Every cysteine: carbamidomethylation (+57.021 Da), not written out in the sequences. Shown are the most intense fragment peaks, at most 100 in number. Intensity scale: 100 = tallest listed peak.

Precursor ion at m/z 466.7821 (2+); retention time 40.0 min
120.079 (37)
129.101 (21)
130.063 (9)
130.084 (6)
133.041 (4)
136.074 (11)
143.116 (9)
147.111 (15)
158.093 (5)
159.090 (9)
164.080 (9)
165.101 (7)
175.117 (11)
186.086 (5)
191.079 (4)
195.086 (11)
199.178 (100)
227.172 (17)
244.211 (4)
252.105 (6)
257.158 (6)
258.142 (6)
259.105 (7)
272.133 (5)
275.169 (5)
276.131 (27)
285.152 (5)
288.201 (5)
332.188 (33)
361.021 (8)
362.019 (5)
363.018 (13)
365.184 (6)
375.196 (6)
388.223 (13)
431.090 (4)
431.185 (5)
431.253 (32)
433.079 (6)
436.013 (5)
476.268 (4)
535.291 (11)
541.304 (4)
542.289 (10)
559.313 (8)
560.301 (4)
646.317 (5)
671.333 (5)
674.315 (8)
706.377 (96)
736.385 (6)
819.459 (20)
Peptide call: IIFQVGQK - 0.99
Mass error: +0.6 ppm; Matched intensity: 66%; Neutral mass: 931.550 Da; Stretches of unproven order: none
Fragment matches: 120.079 -> immonium F, 129.101 -> y1-H2O, 130.084 -> y1-NH3, 147.111 -> y1, 186.086 -> internal-GQ, 199.178 -> a2, 227.172 -> b2, 257.158 -> y2-H2O, 258.142 -> y2-NH3, 275.169 -> y2, 276.131 -> internal-FQ, 285.152 -> internal-QVG, 332.188 -> y3, 375.196 -> internal-FQV, 431.253 -> y4, 542.289 -> y5-NH3, 559.313 -> y5, 706.377 -> y6, 819.459 -> y7

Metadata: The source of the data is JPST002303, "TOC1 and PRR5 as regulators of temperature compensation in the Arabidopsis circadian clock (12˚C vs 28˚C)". The sample material stems from Arabidopsis thaliana. The protease here was trypsin. The fragmentation method was HCD, and the measurements were made on Orbitrap Exploris 480.